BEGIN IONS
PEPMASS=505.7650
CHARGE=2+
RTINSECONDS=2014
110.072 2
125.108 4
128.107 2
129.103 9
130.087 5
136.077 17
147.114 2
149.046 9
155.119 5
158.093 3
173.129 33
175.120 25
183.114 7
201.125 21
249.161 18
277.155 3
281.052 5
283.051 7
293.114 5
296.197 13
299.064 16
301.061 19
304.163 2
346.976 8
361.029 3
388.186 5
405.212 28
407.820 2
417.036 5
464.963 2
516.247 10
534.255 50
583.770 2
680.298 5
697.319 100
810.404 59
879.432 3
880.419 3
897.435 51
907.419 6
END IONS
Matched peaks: y5 = 697.319, y6 = 810.404, y7 = 897.435, y4 = 534.255, a2 = 173.129, y3 = 405.212, y1 = 175.120, b2 = 201.125, int LY-28 = 249.161, immonium Y = 136.077, b3-18 = 296.197, y4-18 = 516.247, b2-18 = 183.114, y3-17 = 388.186, y5-17 = 680.298, int YE = 293.114, int LY = 277.155, y7-18 = 879.432, y7-17 = 880.419, y1-17 = 158.093, y2 = 304.163
Candidate peptides: {"LSLYETER": "99%"}
Formula: C44H71N11O16
Calculated monoisotopic mass: 1009.5080 Da
Matched intensity: 80%
Backbone bonds with an ion: 7 of 7
Protein: ATPase GET3 (GET3, O43681)
Protein positions: 253-260
Taxon: Homo sapiens
Order not shown by the fragments: none

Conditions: Biological source: Homo sapiens. Fragmentation technique: HCD.